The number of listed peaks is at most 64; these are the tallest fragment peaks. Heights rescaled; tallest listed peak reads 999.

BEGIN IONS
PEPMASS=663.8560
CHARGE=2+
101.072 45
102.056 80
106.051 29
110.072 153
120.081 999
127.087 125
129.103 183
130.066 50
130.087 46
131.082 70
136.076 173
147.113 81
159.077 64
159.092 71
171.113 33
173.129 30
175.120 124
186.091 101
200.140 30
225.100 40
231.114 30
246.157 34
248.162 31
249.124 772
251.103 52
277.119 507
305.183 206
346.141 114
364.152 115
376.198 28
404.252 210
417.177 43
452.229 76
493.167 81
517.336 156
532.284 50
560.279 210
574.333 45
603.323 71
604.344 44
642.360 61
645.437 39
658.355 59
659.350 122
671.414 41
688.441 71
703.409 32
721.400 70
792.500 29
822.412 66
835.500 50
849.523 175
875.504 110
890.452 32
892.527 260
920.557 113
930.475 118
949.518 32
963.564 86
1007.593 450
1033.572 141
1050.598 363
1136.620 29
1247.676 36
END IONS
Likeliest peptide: FESAGFK[Carbamyl]IVGTK
Confidence: 0.90
PTMs: carbamylation on K7 | Elemental formula: C61H95N15O18 | Precursor mass error: -0.4 ppm | Intensity explained: 60% | Observed mass: 1325.697 Da | Residues the ladder does not order: F1-E2
Fragment annotation:
y1: 147.11
y2: 248.16
y3: 305.18
y4: 404.25
y5: 517.34
y6: 688.44
y7: 835.50
y8: 892.53
y9: 963.56
y10: 1050.60
b2: 277.12
b3: 364.15
y1-H2O: 129.10
y1-NH3: 130.09
y6-NH3: 671.41
y8-NH3: 875.50
y10-NH3: 1033.57
b3-H2O: 346.14
b4-H2O: 417.18
a2: 249.12
int. SA-CO: 131.08
int. SA: 159.08
int. GFK[Carbamyl]: 376.20
imm. E: 102.06
imm. F: 120.08

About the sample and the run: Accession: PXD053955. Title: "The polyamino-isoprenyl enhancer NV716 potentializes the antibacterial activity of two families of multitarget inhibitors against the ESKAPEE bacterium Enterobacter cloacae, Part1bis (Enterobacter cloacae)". Derived from Enterobacter cloacae. The sample: strain: ATCC 23355; material: cell lysate; extract: streptavidin enrichment of click-labelled proteins. The protein sample was treated with trypsin for digestion. MS/MS acquired on Q Exactive Plus. Processing: isotope clusters collapsed and converted to charge 1; other peaks left as measured.